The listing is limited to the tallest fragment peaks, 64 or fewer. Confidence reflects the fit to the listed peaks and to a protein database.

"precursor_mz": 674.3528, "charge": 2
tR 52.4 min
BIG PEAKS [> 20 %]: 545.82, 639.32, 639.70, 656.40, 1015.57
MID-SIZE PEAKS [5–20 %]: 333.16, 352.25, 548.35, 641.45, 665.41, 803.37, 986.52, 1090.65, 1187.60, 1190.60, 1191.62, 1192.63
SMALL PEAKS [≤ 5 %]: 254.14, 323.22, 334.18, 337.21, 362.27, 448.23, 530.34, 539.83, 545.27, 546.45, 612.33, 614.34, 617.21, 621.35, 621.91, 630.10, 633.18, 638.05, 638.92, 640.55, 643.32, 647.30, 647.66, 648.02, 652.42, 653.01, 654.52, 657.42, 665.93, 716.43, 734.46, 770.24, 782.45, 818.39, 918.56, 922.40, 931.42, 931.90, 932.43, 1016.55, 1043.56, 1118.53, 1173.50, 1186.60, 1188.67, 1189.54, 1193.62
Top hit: [+304.2071]-GPAWSPDGTR (90%)
Molecular formula: C53[13C]7H91N15[15N]2O18; Calculated mass: 1346.6904 Da; Error: +0.5 ppm; Bond coverage: 6 of 9; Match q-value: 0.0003; Protein: TolB protein (KY5_0227c, A0A291Q171); Residues: 141-150; Taxon: Streptomyces formicae; Neutral mass: 1346.691 Da; Residues whose order the peaks leave open: P2-A3, G8-R10
Peak assignments: y3 (333.16), b1 (362.27), y4 (448.23), b3 (530.34), y5 (545.27), y6-H2O (614.34), prec-H2O^2 (665.41), b4 (716.43), b5 (803.37), y7 (818.39), y9 (986.52), b7 (1015.57), b7 13C (1016.55)

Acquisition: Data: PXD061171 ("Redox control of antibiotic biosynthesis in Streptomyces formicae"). The sample is from Streptomyces formicae. Conditions of this sample: material: whole-cell biomass; medium: SFM agar; time: 5 days growth. The proteins were cleaved with trypsin. The spectra come from Orbitrap Eclipse, and fragmentation was by CID. Low-resolution MS/MS; allow 0.5 m/z on fragment masses.